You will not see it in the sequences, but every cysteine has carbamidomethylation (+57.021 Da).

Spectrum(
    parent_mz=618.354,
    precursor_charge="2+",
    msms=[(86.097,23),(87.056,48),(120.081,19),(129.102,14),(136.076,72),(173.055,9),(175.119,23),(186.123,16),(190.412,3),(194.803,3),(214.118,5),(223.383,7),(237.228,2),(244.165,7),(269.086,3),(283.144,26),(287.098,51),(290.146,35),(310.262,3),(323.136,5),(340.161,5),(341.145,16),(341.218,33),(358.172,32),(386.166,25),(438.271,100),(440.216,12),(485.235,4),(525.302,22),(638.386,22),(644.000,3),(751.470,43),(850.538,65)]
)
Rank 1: GDNVVIISPPPK, 0.99
Modified residues: none
Elemental formula: C56H94N14O17
Cleavages seen: 9 of 11
Source protein: Putative snRNP Sm-like protein (NVIE_008740, A0A060HNF5)
Position in protein: 65-76
Measured neutral mass: 1234.693 Da
Residues the ladder does not order: G1-D2, P11-K12
Explained peaks: immonium L/I = 86.097; immonium N = 87.056; y1-H2O = 129.102; b2 = 173.055; internal-NV-CO = 186.123; internal-NV = 214.118; y2 = 244.165; b3-H2O = 269.086; b3 = 287.098; y3 = 341.218; a4 = 358.172; b4 = 386.166; y4 = 438.271; b5 = 485.235; y5 = 525.302; y6 = 638.386; y7 = 751.470; y8 = 850.538

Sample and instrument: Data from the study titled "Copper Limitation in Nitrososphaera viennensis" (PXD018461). Sampled organism(s): Nitrososphaera viennensis EN76. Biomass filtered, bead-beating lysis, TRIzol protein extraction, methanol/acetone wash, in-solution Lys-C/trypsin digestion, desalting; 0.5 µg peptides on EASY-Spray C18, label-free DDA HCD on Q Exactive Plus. The sample: strain: EN76; material: cells; treatment: copper limitation (TETA chelator); time: 13 days; extract: TRIzol protein extract. The protease used was trypsin. MS instrument: Q Exactive Plus. Note that fragments of known charge are reported as if singly charged.